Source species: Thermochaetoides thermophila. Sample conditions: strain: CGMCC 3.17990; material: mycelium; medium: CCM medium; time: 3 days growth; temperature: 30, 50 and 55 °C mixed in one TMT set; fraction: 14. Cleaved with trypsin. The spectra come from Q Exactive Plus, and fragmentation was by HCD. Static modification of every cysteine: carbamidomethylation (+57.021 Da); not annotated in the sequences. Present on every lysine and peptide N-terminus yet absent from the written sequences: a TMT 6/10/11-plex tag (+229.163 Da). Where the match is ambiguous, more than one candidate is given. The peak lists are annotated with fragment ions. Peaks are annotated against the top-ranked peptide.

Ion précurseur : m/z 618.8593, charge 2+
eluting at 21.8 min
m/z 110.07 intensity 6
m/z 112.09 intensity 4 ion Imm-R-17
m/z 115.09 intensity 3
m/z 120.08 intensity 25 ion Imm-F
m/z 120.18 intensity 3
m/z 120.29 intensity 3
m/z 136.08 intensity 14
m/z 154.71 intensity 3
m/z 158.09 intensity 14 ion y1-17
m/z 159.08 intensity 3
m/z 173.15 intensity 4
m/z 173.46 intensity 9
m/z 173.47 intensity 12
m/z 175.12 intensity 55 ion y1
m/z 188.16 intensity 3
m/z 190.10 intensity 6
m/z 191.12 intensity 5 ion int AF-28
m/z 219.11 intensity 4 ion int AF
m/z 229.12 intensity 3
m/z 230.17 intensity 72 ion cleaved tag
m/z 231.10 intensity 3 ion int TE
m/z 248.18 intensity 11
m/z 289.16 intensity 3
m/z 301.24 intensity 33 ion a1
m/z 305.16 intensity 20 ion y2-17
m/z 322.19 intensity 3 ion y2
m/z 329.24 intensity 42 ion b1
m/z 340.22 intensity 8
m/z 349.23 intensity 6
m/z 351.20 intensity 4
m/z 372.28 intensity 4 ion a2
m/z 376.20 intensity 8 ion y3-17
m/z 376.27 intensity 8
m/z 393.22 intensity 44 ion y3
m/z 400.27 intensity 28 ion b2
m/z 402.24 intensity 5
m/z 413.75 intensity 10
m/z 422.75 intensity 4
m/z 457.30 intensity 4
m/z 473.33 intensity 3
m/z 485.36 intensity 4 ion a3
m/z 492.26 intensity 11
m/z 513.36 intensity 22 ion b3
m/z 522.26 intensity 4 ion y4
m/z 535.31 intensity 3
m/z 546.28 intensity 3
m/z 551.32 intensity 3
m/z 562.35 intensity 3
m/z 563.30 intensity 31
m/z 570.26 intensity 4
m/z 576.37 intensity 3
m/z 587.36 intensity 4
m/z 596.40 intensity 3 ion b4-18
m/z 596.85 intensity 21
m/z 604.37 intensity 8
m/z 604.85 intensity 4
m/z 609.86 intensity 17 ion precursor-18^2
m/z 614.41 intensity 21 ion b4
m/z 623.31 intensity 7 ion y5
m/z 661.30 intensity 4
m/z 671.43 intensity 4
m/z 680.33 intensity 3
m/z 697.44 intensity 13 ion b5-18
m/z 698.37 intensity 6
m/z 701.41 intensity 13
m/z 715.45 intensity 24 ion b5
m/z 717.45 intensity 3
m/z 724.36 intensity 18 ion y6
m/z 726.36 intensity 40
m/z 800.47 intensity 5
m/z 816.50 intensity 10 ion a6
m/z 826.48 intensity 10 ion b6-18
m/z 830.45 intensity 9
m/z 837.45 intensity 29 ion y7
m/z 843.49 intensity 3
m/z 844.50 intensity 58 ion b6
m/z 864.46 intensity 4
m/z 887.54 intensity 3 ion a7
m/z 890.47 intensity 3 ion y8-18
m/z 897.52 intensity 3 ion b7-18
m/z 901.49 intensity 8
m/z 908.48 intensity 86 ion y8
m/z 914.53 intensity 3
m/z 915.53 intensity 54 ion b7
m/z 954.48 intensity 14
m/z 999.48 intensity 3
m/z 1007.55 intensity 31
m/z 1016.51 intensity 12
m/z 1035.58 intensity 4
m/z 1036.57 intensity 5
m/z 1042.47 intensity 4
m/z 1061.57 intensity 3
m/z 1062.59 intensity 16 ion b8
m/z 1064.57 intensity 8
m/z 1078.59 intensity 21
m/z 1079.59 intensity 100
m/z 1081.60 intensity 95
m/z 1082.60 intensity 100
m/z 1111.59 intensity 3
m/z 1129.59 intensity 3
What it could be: {"VALTTEAFR": "99%"}
Elemental formula: C53[13C]4H94N13[15N]O16; Calculated monoisotopic mass: 1235.7077 Da; Bond coverage: 8 of 8; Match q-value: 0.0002; Measured neutral mass: 1235.704 Da; Stretches of unproven order: none